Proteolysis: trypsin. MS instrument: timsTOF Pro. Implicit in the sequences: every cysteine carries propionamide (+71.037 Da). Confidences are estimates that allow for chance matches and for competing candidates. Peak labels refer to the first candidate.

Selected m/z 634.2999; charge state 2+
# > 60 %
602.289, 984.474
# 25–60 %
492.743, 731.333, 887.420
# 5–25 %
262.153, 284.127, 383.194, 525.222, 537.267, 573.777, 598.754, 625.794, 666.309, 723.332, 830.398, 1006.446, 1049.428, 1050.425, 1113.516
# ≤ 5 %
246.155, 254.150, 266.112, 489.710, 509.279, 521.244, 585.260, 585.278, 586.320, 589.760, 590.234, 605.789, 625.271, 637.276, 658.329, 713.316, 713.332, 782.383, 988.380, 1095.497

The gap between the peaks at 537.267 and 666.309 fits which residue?
The interval measures 129.042 and matches glutamate (E), residue mass 129.043.

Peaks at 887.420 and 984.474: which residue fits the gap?
That is a gap of 97.054, so it matches proline (P) (residue mass 97.053).

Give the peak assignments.
y2 +SR = 262.153 | y5 +PQD = 602.289 | y6 +E = 731.333 | y7 +V = 830.398 | y8 +G = 887.420 | y9 +P = 984.474 | y9++ = 492.743 | y10 +E = 1113.516 | y11++ +P = 605.789 | b3 +GPE = 284.127 | b6 +PGV = 537.267 | b7 +E = 666.309 | b10 +PQD = 1006.446 | y5-NH3 = 585.260 | y6-H2O = 713.316 | y10-H2O = 1095.497 | b3-H2O = 266.112 | internal PGV = 254.150 | internal EPGV = 383.194

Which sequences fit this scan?
GPEPGVEPQDSR
Certainty: 0.99

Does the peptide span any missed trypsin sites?
No.